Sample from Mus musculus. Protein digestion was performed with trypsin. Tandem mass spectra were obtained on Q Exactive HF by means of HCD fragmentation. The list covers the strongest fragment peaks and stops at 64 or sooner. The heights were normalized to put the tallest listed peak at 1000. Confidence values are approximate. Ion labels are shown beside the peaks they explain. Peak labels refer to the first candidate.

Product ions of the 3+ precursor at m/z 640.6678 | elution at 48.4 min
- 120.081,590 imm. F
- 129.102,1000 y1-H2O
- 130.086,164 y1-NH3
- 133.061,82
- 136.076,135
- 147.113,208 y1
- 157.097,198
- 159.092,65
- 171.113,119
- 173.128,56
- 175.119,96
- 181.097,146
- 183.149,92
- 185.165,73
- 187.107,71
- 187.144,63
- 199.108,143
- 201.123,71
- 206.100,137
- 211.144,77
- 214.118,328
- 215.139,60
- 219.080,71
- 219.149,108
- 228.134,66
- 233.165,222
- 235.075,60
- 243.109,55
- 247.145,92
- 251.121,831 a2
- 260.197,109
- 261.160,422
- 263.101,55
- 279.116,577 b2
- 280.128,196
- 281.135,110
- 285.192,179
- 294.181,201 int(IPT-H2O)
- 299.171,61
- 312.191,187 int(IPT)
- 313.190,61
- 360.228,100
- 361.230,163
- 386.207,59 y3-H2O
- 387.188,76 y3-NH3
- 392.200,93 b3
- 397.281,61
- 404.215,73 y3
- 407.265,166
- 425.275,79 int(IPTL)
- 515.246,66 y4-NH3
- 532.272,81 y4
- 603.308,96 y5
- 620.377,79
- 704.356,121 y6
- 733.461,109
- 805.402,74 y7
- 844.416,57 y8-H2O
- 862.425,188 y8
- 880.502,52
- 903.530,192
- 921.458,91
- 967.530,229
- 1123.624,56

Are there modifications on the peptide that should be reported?
No, nothing to report.

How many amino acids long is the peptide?
Length: 17 residues.

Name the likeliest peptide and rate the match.
MFIPTLLNQGTTAQQEK, near certain

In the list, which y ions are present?
y1, y3, y4, y5, y6, y7 and y8.

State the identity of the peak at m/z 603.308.
For m/z 603.308, the assignment is y5: the last 5 residues (AQQEK), charge 1+.

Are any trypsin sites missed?
No.